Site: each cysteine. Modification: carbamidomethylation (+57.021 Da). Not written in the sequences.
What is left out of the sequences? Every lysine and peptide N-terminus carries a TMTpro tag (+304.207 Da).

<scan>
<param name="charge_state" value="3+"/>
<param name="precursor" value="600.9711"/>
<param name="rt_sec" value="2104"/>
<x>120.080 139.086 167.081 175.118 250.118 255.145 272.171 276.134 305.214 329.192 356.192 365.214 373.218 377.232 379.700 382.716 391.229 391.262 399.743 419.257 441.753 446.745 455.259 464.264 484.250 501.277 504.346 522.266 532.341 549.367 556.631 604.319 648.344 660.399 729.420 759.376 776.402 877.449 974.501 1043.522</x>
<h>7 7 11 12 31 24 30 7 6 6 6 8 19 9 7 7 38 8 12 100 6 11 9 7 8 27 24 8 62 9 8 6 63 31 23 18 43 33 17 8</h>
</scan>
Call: NLQS[+79.9663]PTQFQTPR
ID confidence: confident, 99%
Modified residues: phosphorylation on S4
Molecular formula: C69[13C]7H123N20[15N]2O26P
Error: +1.3 ppm
Bond coverage: 11 of 11
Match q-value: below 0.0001
Source protein: Serine/threonine-protein kinase ULK1 (ULK1, O75385)
Stretches of unproven order: none
Peak annotations: Imm-F = 120.080 | y1 = 175.118 | y2-NH3 = 255.145 | y2 = 272.171 | int(QF) = 276.134 | whole tag = 305.214 | y3-NH3 = 356.192 | y3 = 373.218 | y6-H2O^2+ = 379.700 | a1 = 391.262 | b1 = 419.257 | y4-NH3 = 484.250 | y4 = 501.277 | a2 = 504.346 | y9-H3PO4^2+ = 522.266 | b2 = 532.341 | y5 = 648.344 | b3 = 660.399 | b4-H3PO4 = 729.420 | y6-NH3 = 759.376 | y6 = 776.402 | y7 = 877.449 | y8 = 974.501 | y9-H3PO4 = 1043.522

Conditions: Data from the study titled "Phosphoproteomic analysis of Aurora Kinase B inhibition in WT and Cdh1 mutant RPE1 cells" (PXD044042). Sample species: Homo sapiens. Recorded for this sample: strain: RPE1; material: cells; tmt mix: wild type and Cdh1 mutant, barasertib and untreated. Cleaved with trypsin. Spectra were acquired by HCD fragmentation; the instrument was Orbitrap Eclipse.